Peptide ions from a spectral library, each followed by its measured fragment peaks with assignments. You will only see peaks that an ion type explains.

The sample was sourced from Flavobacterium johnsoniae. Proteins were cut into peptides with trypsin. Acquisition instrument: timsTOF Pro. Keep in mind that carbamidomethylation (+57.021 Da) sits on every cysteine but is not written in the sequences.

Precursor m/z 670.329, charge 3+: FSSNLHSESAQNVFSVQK
258.149  9% = y2-NH3
374.244  10% = y3
461.272  27% = y4
549.261  6% = b5
594.769  10% = b11++
608.340  100% = y5
692.811  9% = b13-NH3++
701.320  9% = b13++
707.410  41% = y6
755.335  8% = b7-H2O
821.447  54% = y7
885.387  11% = b8-NH3
902.405  9% = b8
922.948  5% = b17-H2O++
931.466  13% = y17++
949.507  42% = y8
971.422  5% = b9-H2O
989.430  14% = b9
1042.466  22% = b10-H2O
1060.480  24% = b10
1285.559  23% = b12-NH3
1302.546  53% = b12
1460.724  11% = y13
1717.786  7% = b16-NH3
1757.859  7% = y16-NH3
1774.879  39% = y16
1775.882  63% = y16 iso1
1862.900  85% = b17
Match probability: 99%

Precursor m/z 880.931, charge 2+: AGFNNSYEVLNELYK
487.198  3% = b5-NH3
591.253  3% = b6
666.341  4% = y5
737.287  6% = b7-NH3
779.434  16% = y6
816.907  3% = y13++
845.411  4% = y14++
871.939  11% = precursor-H2O++
878.501  6% = y7
989.523  6% = y8-H2O
1007.548  3% = y8
1170.584  4% = y9
1434.674  3% = b13-NH3
1485.711  11% = y12
1760.846  100% = precursor
Match probability: 99%